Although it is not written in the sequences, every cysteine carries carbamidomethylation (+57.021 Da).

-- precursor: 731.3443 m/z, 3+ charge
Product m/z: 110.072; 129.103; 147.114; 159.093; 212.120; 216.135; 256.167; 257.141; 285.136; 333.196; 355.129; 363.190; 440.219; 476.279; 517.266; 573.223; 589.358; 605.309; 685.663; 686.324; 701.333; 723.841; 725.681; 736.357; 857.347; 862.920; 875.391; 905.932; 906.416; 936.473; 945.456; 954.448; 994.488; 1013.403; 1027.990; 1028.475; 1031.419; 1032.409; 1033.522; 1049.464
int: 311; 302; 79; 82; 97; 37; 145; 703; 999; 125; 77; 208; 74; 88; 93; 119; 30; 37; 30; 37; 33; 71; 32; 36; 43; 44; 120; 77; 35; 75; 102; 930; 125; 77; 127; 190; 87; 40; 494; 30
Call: HFPSSEGDSSKPSLMSNAWK
Posterior probability: 99%
Chemical formula: C95H142N26O32S
Bond coverage: 11 of 19
Protein match: Bone morphogenetic protein 15 (BMP15, O95972)
Protein positions: 163-182
Protein's organism: Homo sapiens
Neutral mass: 2191.011 Da
Order not shown by the fragments: S4-D8, S13-L14, S16-A18
Fragment ions: 110.07 is H immonium; 129.10 is y1-H2O; 147.11 is y1; 159.09 is W immonium; 216.14 is internal SK; 257.14 is a2; 285.14 is b2; 333.20 is y2; 517.27 is y9++; 573.22 is internal PSSEGD; 605.31 is y5; 685.66 is y19+++; 725.68 is prec-NH3+++; 736.36 is y6; 857.35 is b8; 905.93 is y17++; 936.47 is y8; 945.46 is y18-H2O++; 954.45 is y18++; 1013.40 is b10-H2O; 1027.99 is y19++; 1031.42 is b10; 1033.52 is y9

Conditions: Sample source (organism): Homo sapiens. Which fragmentation method? HCD.